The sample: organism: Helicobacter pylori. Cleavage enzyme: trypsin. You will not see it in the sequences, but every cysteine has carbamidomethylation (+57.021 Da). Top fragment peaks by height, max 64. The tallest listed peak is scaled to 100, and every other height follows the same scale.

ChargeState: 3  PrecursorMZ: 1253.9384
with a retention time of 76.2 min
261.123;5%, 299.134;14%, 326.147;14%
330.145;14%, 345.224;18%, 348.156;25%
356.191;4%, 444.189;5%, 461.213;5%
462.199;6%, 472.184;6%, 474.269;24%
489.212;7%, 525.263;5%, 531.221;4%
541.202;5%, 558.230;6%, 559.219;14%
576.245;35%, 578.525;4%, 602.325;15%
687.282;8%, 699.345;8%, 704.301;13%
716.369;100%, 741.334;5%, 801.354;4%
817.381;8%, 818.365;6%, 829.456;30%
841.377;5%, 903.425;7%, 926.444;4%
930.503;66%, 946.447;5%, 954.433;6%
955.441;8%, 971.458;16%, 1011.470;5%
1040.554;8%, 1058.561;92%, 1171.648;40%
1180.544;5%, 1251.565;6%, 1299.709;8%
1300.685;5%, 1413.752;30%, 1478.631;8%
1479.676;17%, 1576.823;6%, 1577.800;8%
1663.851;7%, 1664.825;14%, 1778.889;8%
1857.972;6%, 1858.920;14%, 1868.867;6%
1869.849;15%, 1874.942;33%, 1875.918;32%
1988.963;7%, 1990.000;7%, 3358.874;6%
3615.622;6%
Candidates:
#1 NNPYSPQGIDTNYYLNQNSYNQIQTINQELGR (90%)
Molecular formula: C162H243N47O57
Error: +9.9 ppm
Intensity explained: 69%
Neutral mass: 3758.793 Da
Order not shown by the fragments: N1-P3, P6-Q7, G8-I9, D10-N18, L30-R32
What each peak is: internal PY 261.123 | b3 326.147 | internal QNS 330.145 | y3 345.224 | internal PYS 348.156 | internal LNQ 356.191 | internal NQNS 444.189 | a4 461.213 | internal NPYS 462.199 | b4-NH3 472.184 | y4 474.269 | b4 489.212 | b5-H2O 558.230 | b5-NH3 559.219 | b5 576.245 | y5 602.325 | y6-NH3 699.345 | y6 716.369 | b7 801.354 | y7 829.456 | y8 930.503 | b9-NH3 954.433 | b9-NH3 13C 955.441 | b9 971.458 | y9-H2O 1040.554 | y9 1058.561 | y10 1171.648 | y11 1299.709 | y12 1413.752 | y13 1576.823 | y13 13C 1577.800 | y14 1663.851